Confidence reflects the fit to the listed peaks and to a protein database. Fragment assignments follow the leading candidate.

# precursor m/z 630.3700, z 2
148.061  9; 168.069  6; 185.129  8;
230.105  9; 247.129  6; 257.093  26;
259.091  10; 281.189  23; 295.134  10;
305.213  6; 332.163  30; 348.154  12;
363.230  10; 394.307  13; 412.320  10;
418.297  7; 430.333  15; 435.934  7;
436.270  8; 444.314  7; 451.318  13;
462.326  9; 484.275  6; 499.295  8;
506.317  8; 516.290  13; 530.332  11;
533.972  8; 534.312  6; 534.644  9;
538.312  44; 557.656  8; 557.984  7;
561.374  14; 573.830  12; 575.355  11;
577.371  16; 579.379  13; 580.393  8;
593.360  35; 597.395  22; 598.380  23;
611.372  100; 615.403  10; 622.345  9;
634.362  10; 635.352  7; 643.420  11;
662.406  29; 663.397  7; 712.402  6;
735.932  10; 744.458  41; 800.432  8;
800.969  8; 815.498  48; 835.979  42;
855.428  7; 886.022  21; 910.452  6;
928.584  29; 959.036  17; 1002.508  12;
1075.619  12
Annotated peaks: 530.332 y(4); 643.420 y(5); 744.458 y(6); 815.498 y(7); 928.584 y(8); 1075.619 y(9); 538.312 y(9)(2+); 573.830 y(10)(2+); 185.129 b(2); 332.163 b(3); 516.290 b(5); 506.317 y(9)-64(2+); 712.402 b(7)-18
Hits:
1) LAM[Oxidation]LATLELLR - confident
Molecular formula: C56H102N14O16S; Share of listed intensity explained: 28%; Bonds covered: 7 of 10

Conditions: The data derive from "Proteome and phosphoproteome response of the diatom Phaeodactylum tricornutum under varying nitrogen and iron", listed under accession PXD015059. organism=Phaeodactylum tricornutum. Experimental condition: material: cells. Proteins were digested with trypsin. Acquisition instrument: LTQ Orbitrap Velos.